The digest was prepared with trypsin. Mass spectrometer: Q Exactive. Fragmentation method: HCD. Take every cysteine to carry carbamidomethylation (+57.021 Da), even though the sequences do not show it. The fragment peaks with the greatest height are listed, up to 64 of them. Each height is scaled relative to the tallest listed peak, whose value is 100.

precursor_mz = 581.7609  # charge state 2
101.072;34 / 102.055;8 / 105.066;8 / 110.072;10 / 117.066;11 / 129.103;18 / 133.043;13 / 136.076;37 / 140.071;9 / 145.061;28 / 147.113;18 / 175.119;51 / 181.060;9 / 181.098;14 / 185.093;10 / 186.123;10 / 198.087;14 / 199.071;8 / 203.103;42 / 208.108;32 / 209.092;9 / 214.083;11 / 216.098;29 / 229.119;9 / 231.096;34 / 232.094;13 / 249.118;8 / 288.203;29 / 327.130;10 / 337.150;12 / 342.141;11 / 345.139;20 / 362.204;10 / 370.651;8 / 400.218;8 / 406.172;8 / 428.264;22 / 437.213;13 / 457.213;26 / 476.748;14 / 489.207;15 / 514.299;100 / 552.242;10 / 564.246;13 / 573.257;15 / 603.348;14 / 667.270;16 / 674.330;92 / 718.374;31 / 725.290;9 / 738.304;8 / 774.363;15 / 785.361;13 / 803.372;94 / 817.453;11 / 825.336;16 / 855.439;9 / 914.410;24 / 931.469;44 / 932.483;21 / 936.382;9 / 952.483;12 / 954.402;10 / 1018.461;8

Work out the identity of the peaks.
101.072 imm. Q, 102.055 imm. E, 117.066 a2, 133.043 imm. C(cam), 145.061 b2, 175.119 y1, 198.087 int. SQ-H2O, 214.083 b3-H2O, 216.098 int. SQ, 232.094 b3, 288.203 y2, 327.130 int. SQE-H2O, 342.141 b4-H2O, 345.139 int. SQE, 400.218 y3-NH3, 457.213 y7-H2O^2, 514.299 y4, 674.330 y5, 785.361 y6-H2O, 803.372 y6, 914.410 y7-NH3, 1018.461 y8

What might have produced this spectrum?
SGSQECPELR (0.99)

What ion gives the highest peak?
The annotation at m/z 514.299 is y4, which stands for the last 4 residues (PELR), charge 1+.

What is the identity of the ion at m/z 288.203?
Peak m/z 288.203 -> y2: the last 2 residues (LR), charge 1+.